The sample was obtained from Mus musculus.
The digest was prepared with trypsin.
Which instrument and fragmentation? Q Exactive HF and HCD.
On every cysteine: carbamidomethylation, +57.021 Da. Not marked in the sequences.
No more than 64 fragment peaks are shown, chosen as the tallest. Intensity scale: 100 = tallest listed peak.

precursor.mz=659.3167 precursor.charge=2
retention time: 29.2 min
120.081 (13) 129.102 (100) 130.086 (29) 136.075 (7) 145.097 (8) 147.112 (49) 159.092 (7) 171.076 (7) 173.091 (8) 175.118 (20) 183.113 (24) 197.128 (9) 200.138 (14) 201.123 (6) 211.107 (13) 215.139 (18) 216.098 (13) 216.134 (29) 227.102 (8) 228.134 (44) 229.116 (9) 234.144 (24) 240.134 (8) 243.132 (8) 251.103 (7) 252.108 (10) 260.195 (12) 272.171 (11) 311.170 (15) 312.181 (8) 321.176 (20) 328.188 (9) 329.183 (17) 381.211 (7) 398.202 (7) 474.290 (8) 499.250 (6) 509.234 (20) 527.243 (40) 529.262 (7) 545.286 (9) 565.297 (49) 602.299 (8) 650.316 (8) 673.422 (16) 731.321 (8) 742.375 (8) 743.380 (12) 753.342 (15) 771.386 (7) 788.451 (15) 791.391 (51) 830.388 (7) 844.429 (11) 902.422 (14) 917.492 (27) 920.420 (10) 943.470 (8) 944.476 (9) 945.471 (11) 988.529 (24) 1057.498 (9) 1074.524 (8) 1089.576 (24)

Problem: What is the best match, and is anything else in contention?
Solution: (pyro)-QASKEPEPFSSK
Match confidence: 0.99
Could also be: none in contention

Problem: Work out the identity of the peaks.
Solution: 129.102 [y1-H2O+], 791.391 [y7+], 147.112 [y1+], 565.297 [y5+], 527.243 [b5+], 216.134 [y2-H2O+], 130.086 [y1-NH3+], 234.144 [y2+], 509.234 [b5-H2O+], 321.176 [y3+], 753.342 [b7+], 902.422 [y8-H2O+], 120.081 [imm F], 650.316 [precursor-H2O++], 398.202 [b4+], 499.250 [a5+]

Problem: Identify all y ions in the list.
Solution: y1, y2, y3, y5 and y7.

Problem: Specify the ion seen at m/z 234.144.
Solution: At m/z 234.144: y2+, corresponding to the last 2 residues (SK), charge 1+.

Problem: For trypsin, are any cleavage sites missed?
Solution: Missed after K4; count 1.

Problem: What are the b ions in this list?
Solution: b4, b5 and b7.